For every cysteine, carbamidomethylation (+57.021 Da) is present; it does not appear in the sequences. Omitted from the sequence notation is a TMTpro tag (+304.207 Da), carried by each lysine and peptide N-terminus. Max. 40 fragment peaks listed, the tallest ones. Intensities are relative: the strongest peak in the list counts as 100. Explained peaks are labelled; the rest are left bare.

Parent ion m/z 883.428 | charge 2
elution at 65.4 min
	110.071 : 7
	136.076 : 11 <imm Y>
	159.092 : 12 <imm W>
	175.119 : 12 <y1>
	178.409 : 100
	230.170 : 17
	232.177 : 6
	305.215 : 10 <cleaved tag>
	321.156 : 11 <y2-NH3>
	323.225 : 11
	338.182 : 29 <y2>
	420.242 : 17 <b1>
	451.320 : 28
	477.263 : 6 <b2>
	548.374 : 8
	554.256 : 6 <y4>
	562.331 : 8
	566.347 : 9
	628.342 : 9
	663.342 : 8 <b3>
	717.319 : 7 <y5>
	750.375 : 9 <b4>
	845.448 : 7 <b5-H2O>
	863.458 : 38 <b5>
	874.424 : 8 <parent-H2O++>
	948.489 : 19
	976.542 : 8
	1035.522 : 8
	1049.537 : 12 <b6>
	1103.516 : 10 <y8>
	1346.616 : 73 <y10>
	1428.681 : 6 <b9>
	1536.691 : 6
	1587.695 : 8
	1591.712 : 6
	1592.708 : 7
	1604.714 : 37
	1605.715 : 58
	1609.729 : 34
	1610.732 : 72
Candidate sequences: {"DGWSLWYSEYR": "99%"}
Elemental formula: C77[13C]7H113N17[15N]2O23
Theoretical neutral mass: 1764.8432 Da
Share of listed intensity explained: 38%
Bonds covered: 9 of 10
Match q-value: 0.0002
Organism: Homo sapiens
Order taken from the database: S8-E9

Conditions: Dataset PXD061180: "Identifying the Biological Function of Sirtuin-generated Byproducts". This one is from Homo sapiens. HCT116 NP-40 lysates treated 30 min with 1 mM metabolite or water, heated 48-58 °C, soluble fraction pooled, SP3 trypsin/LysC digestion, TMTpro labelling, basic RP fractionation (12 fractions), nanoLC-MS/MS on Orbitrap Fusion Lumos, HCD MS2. Conditions of this sample: strain: HCT116; material: cell lysate; extract: soluble fraction after 48-58 °C heat gradient; multiplexed treatments: water control, O-acetyl-ADP-ribose, ADP-ribose, nicotinamide, NAD, AMP (1 mM each). Digestion was done with trypsin. Peptides were fragmented with HCD and the spectra were recorded on Orbitrap Fusion Lumos.